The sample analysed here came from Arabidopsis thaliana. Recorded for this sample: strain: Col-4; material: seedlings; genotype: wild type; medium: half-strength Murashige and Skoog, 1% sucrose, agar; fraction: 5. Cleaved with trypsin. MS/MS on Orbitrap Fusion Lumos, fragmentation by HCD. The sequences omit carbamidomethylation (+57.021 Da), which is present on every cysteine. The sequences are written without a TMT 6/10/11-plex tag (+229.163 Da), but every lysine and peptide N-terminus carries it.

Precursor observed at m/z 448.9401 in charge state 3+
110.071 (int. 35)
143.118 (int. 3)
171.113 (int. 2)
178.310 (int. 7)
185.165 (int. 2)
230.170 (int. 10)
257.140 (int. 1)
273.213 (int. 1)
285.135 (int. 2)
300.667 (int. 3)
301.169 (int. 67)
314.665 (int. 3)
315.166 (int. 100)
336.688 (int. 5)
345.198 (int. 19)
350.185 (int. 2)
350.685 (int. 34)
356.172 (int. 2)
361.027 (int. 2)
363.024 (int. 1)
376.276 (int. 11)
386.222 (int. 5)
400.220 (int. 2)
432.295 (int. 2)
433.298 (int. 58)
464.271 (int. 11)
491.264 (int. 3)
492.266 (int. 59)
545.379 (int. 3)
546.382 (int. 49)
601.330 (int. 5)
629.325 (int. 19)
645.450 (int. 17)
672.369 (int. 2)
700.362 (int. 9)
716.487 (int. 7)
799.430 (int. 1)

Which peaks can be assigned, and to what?
110.071 -> imm H; 143.118 -> int AV-CO; 171.113 -> int AV; 230.170 -> intact tag; 257.140 -> int FH-CO; 285.135 -> int FH; 315.166 -> b3++; 345.198 -> b1; 350.685 -> b4++; 356.172 -> int FHA; 376.276 -> y1; 400.220 -> b5++; 433.298 -> y2; 464.271 -> a2; 492.266 -> b2; 546.382 -> y3; 601.330 -> a3; 629.325 -> b3; 645.450 -> y4; 672.369 -> a4; 700.362 -> b4; 716.487 -> y5; 799.430 -> b5

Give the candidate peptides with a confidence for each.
{"DFHAVIGK": "very high"}

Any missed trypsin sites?
None present.

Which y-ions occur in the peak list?
y1, y2, y3, y4 and y5.

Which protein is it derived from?
Tryptophan synthase beta chain 1, chloroplastic (TSB1, P14671), residues 281 to 288; the same sequence is also encoded elsewhere (other genes: 4).

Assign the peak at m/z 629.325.
That peak, m/z 629.325, is b3: the first 3 residues (DFH), charge 1+.